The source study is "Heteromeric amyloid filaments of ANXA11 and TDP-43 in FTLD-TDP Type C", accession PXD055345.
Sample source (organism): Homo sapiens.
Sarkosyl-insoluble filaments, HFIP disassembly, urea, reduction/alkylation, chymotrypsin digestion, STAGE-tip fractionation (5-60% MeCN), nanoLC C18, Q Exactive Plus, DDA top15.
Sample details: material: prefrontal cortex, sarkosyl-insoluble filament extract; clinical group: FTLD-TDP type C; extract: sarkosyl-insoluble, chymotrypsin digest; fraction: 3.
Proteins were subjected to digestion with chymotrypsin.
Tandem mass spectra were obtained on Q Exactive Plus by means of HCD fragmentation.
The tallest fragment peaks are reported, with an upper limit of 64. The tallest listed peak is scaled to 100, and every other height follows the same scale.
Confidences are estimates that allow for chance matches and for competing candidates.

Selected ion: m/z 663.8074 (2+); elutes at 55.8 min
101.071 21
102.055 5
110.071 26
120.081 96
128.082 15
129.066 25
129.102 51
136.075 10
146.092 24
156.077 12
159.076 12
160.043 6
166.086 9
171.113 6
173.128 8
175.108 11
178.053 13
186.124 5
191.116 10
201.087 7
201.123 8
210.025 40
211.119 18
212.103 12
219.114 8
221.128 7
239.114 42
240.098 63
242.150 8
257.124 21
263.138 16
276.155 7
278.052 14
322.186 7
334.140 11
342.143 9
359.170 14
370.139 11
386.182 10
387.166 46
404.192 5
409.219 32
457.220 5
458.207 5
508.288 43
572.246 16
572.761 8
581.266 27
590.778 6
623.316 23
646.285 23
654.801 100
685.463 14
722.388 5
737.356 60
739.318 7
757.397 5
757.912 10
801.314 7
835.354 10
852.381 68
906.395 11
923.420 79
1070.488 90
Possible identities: {"QQFADNDVSRF": 0.99}
Calculated mass: 1325.6000 Da; Mass error: +0.2 ppm; Intensity explained: 66%; Bond coverage: 9 of 10; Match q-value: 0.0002; Protein's organism: Homo sapiens; Residues whose order the peaks leave open: none
Peak assignments: {"166.086": "y1", "322.186": "y2", "409.219": "y3", "508.288": "y4", "623.316": "y5", "737.356": "y6", "852.381": "y7", "923.420": "y8", "1070.488": "y9", "257.124": "b2", "404.192": "b3", "581.266": "b10^2", "835.354": "y7-17", "906.395": "y8-17", "590.778": "y10-18^2", "239.114": "b2-18", "240.098": "b2-17", "386.182": "b3-18", "387.166": "b3-17", "457.220": "b4-18", "458.207": "b4-17", "572.246": "b5-18", "801.314": "b7-18", "101.071": "a1", "654.801": "prec-18^2", "191.116": "internal FA-28", "219.114": "internal FA", "334.140": "internal FAD", "120.081": "immonium F"}